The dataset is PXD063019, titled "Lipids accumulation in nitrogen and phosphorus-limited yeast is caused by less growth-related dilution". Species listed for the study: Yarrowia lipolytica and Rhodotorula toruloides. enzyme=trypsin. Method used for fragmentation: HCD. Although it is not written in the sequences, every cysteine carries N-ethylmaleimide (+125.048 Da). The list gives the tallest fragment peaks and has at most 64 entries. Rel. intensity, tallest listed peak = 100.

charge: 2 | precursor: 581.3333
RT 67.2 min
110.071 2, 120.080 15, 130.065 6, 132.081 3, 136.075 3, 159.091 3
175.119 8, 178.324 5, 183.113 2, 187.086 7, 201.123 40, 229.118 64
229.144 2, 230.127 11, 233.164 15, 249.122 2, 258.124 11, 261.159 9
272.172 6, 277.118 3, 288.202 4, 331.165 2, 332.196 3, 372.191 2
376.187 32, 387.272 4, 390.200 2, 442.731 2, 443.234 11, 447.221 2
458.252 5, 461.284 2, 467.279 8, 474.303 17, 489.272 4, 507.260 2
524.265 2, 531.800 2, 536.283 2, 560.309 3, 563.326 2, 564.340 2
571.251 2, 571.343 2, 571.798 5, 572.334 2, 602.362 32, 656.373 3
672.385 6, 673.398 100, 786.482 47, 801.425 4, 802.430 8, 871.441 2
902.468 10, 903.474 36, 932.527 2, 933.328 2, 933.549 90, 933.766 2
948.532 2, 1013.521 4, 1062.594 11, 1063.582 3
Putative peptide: VEFLAQSVLR (almost certain, 99%)
PTMs: none
Theoretical neutral mass: 1160.6554 Da
Mass error: -2.8 ppm
Matched intensity: 74%
Bonds covered: 9 of 9
Precursor neutral mass: 1160.652 Da
Annotated peaks: y6 at 673.398 | y8 at 933.549 | b2 at 229.118 | y7 at 786.482 | a2 at 201.123 | b3 at 376.187 | y5 at 602.362 | y4 at 474.303 | imm(F) at 120.080 | internal FL-CO at 233.164 | y9 at 1062.594 | internal FL at 261.159 | y1 at 175.119 | y8^2+ at 467.279 | b4 at 489.272 | y3 at 387.272 | y2 at 288.202 | y6-NH3 at 656.373 | b5 at 560.309 | internal EF at 277.118 | internal FLA at 332.196 | internal EFL-H2O at 372.191 | p-H2O^2+ at 572.334 | internal EFL at 390.200 | y9^2+ at 531.800 | internal EF-CO at 249.122